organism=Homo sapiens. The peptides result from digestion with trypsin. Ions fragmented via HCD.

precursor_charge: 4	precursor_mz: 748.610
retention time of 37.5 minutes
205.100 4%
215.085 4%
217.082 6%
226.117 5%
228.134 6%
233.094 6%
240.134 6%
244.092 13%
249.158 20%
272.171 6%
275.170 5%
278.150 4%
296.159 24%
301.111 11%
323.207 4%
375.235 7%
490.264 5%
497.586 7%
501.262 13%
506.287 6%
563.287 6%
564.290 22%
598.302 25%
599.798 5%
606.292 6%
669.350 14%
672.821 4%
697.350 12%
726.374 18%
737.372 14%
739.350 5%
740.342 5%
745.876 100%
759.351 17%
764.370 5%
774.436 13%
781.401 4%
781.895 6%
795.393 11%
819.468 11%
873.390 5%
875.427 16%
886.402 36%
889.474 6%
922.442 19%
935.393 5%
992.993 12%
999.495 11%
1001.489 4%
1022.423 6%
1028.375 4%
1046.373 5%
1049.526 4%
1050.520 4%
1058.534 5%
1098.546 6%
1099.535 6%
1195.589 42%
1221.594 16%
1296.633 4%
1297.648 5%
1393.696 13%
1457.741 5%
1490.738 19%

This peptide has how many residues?
Residue count: 28.

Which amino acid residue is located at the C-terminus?
Lysine, written K.

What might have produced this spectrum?
- GSLKDPAGC[+57.0215]LNEGMAPPTPPKNPEEEQK	99%

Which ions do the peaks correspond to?
ion	m/z
y2	275.170
y6	759.351
y7	873.390
y8	1001.489
y9	1098.546
y10	1195.589
y10 2+	598.302
y11	1296.633
y12	1393.696
y12 2+	697.350
y13	1490.738
y13 2+	745.876
y13 3+	497.586
y14 2+	781.401
y16 2+	875.427
b5	501.262
b7	669.350
b8	726.374
b9	886.402
b10	999.495
y13-NH3 2+	737.372
b3-H2O	240.134
b24-NH3 2+	1221.594
internal PAG	226.117
internal LN	228.134
internal NE	244.092
internal PPT-H2O	278.150
internal PPT	296.159
internal NEG	301.111
internal PPK	323.207
internal PPTPP	490.264
y11 13C	1297.648

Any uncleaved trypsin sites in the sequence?
2 missed: after K4 and K21.